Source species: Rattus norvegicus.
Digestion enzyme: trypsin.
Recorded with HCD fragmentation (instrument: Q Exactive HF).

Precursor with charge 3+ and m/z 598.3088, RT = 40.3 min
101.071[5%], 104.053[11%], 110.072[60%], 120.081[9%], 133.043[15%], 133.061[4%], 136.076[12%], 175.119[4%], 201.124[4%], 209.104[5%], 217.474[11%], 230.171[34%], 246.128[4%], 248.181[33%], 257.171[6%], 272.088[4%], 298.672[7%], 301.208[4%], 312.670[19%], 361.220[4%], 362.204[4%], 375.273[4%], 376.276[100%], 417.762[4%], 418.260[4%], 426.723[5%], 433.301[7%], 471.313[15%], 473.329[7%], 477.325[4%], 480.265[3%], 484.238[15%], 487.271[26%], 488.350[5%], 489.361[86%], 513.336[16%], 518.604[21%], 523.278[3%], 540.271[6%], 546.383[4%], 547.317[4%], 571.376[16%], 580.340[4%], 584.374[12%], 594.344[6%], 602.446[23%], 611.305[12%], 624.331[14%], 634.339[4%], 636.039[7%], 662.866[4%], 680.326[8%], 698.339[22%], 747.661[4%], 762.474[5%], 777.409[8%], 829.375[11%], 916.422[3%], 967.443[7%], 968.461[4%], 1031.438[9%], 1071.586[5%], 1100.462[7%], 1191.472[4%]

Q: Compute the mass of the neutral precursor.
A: Computed: 1791.905 Da. Method: (m/z − 1.00728) × 3.

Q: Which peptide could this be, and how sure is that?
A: {"(tmt)-M(ox)YASMSDC(cam)LIK(tmt)": "99%"}

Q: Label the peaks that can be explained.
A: {"104.053": "immonium M", "133.043": "immonium C(cam)", "136.076": "immonium Y", "230.171": "intact tag", "376.276": "y1", "489.361": "y2", "540.271": "b2", "602.446": "y3", "611.305": "b3", "634.339": "b4-CH4SO", "680.326": "b4-H2O", "698.339": "b4", "762.474": "y4", "829.375": "b5", "916.422": "b6", "967.443": "b7-CH4SO", "1031.438": "b7", "1191.472": "b8"}